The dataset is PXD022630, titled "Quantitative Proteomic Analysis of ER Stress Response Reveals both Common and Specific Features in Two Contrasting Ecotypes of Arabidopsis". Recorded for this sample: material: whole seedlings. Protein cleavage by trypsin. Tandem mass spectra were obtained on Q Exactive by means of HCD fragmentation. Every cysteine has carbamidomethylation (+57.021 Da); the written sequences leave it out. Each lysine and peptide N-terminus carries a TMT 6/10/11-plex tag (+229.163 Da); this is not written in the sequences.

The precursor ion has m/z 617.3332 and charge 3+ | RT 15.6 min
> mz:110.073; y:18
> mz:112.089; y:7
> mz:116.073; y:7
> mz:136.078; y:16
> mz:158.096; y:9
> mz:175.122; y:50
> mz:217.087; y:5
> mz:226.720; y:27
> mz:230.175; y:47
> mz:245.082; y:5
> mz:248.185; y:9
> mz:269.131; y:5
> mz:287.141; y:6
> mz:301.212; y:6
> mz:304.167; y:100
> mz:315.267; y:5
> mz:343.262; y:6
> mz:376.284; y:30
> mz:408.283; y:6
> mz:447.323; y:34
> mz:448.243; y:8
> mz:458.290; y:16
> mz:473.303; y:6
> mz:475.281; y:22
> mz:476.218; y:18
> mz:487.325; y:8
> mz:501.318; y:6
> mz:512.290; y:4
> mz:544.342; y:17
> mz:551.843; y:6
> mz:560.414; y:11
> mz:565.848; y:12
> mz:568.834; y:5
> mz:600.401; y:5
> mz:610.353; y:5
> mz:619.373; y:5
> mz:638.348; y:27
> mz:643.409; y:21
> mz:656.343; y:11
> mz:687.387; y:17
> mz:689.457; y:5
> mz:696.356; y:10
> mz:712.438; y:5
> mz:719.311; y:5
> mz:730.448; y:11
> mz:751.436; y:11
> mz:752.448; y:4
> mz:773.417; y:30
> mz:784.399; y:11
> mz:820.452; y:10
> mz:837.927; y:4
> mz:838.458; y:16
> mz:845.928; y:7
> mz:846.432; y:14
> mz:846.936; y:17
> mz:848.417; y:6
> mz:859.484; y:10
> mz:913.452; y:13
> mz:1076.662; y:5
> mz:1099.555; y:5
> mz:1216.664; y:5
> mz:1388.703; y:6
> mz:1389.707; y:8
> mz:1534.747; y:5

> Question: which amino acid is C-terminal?
R, that is, arginine.

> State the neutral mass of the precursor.
Subtract 1.00728 from the m/z and multiply the result by 3: 1848.978 Da.

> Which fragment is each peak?
imm(H) 110.073, imm(R-NH3) 112.089, imm(Y) 136.078, y1-NH3 158.096, y1 175.122, tag ion 230.175, b3 475.281, a4 610.353, b4 638.348, y5 656.343, b5 751.436, b5 13C 752.448, y6 784.399, b6-H2O 820.452, y7 913.452, y9 1099.555

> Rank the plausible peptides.
#1 SSAYLSVEQACIHR | confident

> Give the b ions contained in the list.
b3, b4 and b5.

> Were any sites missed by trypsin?
Missed sites: 0.

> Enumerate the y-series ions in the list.
y1, y5, y6, y7 and y9.

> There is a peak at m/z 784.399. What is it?
m/z 784.399 is labelled y6, which refers to the last 6 residues (QACIHR), charge 1+.